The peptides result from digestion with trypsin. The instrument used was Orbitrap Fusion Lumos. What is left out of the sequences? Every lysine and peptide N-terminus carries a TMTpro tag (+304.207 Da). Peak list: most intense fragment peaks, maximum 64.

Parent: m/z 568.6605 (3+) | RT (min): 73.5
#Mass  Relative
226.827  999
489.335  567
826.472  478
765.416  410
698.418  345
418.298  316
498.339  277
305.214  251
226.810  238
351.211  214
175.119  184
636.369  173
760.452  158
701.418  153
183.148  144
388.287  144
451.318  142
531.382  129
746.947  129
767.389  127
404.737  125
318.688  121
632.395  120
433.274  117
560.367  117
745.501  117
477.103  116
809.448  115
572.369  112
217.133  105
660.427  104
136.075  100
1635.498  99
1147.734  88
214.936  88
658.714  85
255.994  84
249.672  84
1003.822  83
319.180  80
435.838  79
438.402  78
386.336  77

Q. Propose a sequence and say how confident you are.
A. LAM(ox)ELQAEPIIR (confidence 0.99)

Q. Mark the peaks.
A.
175.119  y1
249.672  y4++
305.214  intact tag
404.737  y7-H2O++
418.298  b1
489.335  b2
498.339  y4
572.369  b3-CH4SO
636.369  b3
698.418  y6
701.418  b4-CH4SO
765.416  b4
809.448  y7-NH3
826.472  y7

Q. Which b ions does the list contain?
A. b1, b2, b3 and b4.

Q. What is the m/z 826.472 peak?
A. Peak at m/z 826.472, assigned y7: the last 7 residues (QAEPIIR), charge 1+.

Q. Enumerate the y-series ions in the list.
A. y1, y4, y6 and y7.

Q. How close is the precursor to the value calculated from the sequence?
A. That is an error of -0.9 ppm, since the calculated m/z is 568.6610.